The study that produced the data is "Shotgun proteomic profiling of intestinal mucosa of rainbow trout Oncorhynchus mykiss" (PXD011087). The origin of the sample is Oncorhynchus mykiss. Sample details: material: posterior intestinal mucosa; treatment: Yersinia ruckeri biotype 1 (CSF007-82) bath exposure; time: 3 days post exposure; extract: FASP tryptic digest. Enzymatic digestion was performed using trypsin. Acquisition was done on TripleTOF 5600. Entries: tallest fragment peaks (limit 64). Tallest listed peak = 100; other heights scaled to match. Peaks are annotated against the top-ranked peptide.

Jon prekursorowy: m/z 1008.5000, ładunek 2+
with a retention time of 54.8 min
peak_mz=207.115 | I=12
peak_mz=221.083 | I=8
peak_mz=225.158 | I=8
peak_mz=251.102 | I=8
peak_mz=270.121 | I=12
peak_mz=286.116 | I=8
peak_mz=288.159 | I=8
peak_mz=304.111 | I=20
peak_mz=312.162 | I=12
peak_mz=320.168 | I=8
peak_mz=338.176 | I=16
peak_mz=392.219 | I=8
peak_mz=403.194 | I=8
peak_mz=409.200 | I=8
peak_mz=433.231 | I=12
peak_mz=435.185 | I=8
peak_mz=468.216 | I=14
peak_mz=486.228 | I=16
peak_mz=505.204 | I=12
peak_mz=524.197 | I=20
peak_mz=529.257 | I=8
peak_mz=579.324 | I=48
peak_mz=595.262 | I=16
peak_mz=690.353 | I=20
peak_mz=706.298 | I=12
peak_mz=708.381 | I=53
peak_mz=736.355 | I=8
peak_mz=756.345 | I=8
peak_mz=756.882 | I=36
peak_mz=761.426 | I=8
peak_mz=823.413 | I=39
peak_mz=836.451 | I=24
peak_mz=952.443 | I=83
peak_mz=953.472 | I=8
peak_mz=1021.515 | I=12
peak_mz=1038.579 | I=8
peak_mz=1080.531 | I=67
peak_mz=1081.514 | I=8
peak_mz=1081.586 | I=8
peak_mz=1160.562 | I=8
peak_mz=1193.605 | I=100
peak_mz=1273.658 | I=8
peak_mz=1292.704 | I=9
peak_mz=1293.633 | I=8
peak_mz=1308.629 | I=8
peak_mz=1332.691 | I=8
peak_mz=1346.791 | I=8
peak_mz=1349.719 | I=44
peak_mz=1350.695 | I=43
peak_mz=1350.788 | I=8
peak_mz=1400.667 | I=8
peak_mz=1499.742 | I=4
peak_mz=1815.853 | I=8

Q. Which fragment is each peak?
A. b3 at 288.159 | y2 at 338.176 | internal DYGV at 435.185 | b5-H2O at 486.228 | y5 at 579.324 | y6-H2O at 690.353 | b7-H2O at 706.298 | y6 at 708.381 | y13(2+) at 756.882 | y8 at 952.443 | y9 at 1080.531 | b11 at 1193.605 | y11 at 1292.704 | b12 at 1308.629 | y12-NH3 at 1332.691 | y12 at 1349.719 | y16 at 1815.853

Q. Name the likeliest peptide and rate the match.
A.
1. SISTDYGVLKEDEGIAYR (prob. 99%)

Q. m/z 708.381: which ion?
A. Peak at m/z 708.381, assigned y6: the last 6 residues (EGIAYR), charge 1+.

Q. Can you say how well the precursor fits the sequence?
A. Compared with the calculated m/z (1008.4997), the error amounts to +0.3 ppm.